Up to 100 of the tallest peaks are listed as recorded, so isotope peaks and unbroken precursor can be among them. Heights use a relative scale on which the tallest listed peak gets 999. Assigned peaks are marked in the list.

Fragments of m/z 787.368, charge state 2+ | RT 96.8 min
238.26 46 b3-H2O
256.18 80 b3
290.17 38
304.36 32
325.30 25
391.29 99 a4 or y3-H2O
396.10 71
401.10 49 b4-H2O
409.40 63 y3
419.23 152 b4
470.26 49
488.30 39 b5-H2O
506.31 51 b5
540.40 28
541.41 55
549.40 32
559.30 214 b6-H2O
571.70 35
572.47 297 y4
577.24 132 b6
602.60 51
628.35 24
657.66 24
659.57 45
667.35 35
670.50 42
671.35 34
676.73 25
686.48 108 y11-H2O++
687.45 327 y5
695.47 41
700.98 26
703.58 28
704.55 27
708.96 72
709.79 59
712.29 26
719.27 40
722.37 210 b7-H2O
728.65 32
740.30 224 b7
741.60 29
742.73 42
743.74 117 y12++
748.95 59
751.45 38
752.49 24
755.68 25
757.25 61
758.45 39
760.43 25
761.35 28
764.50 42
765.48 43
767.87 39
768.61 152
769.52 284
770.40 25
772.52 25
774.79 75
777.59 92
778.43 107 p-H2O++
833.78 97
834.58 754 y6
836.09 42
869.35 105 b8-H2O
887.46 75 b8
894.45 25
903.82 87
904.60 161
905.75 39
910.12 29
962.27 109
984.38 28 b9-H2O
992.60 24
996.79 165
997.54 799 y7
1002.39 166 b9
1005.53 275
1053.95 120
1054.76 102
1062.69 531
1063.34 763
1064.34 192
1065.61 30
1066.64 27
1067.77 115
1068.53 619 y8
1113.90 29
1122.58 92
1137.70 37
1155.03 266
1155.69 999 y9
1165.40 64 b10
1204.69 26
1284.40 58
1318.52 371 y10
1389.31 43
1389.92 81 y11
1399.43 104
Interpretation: SPAYSAYFDYLDR(+6)
Confidence: 99%
Mods: a heavy SILAC label on R13; Formula: C67[13C]6H98N16O23; Explained intensity: 53%; Bonds covered: 10 of 12; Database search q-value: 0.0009; Species: Saccharomyces cerevisiae; Measured neutral mass: 1572.721 Da; Order taken from the database: L11-R13

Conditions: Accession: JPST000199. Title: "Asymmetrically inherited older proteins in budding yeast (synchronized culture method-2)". This one is from Saccharomyces cerevisiae. Recorded for this sample: run type: fraction series; material: daughter cells; time: one synchronized cell cycle from virgin G1 cells; fraction: 4. The proteins had been digested by trypsin. Acquired on LTQ Orbitrap. Fragment tolerance: 0.5 m/z.